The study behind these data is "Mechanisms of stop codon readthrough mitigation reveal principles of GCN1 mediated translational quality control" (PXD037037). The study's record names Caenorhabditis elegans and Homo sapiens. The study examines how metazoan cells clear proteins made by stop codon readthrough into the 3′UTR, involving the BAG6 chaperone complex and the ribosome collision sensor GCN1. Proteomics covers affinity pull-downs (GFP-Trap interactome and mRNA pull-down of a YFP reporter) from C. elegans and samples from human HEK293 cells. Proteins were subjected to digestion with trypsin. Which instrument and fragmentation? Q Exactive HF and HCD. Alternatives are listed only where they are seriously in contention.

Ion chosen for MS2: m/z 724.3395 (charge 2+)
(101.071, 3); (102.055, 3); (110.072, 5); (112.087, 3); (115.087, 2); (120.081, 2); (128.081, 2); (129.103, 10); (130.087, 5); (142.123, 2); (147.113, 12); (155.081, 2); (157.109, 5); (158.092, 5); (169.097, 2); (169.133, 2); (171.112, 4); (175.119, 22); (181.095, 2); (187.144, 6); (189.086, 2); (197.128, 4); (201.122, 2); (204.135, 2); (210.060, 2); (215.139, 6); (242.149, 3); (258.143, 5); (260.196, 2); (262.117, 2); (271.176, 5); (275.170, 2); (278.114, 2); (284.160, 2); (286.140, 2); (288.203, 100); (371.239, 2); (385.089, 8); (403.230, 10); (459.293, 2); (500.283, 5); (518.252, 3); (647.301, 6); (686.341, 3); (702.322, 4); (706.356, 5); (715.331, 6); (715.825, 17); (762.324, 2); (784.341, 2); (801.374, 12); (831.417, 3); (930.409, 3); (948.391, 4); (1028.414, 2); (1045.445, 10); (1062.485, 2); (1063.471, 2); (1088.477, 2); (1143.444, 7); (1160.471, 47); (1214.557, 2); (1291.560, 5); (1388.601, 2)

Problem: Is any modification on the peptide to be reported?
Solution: No, none.

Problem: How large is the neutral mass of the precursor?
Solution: 1446.664 Da, i.e. (m/z − 1.00728) × 2.

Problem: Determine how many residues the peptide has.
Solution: Number of residues: 12.

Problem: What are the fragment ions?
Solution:
  175.119 y1
  288.203 y2
  403.230 y3
  518.252 y4
  647.301 y5
  762.324 y6
  948.391 y8
  1291.560 y11
  371.239 b3
  500.283 b4
  686.341 b6
  801.374 b7
  930.409 b8
  1045.445 b9
  1160.471 b10
  157.109 y1-H2O
  158.092 y1-NH3
  271.176 y2-NH3
  784.341 b7-NH3
  1028.414 b9-NH3
  1143.444 b10-NH3
  715.331 precursor-H2O++
  715.825 precursor-NH3++
  187.144 internal-TI-CO
  197.128 internal-TI-H2O
  215.139 internal-TI
  102.055 immonium E
  112.087 immonium R-NH3

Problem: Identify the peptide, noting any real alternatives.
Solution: RTIEGEDEDDLR
Est. probability: 0.99

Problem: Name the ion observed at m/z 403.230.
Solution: m/z 403.230 represents y3, namely the last 3 residues (DLR), charge 1+.